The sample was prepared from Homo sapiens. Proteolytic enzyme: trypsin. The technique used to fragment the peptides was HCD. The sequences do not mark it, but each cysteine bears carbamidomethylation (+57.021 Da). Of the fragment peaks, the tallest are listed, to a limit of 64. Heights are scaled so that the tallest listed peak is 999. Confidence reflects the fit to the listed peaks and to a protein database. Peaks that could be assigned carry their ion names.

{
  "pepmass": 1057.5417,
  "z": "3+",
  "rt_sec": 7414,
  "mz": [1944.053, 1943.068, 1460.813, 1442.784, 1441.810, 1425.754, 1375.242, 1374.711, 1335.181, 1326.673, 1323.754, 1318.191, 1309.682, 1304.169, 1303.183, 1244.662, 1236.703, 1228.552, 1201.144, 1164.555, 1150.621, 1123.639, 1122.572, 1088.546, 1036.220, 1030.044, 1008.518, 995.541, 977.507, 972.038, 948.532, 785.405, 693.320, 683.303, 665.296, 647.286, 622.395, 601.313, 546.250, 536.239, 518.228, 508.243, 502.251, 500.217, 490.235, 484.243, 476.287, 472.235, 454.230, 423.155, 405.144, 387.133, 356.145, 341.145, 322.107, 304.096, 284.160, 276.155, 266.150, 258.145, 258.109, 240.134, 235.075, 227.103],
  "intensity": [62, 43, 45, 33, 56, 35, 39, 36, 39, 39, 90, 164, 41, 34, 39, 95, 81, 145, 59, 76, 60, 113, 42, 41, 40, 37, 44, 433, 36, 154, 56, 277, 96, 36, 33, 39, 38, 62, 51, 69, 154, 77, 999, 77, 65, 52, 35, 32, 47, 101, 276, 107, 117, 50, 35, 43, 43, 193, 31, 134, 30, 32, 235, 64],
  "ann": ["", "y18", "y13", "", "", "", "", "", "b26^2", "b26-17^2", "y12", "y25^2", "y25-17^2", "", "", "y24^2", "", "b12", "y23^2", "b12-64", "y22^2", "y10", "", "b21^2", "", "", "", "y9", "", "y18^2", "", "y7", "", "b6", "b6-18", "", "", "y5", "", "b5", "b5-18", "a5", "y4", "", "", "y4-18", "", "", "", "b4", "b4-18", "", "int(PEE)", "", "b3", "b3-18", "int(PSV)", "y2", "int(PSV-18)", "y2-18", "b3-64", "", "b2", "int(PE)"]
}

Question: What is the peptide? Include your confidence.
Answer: M[+15.9949]SSTIFSTGGKDPLSANHSLKPLPSVPEEK
Probability: 0.99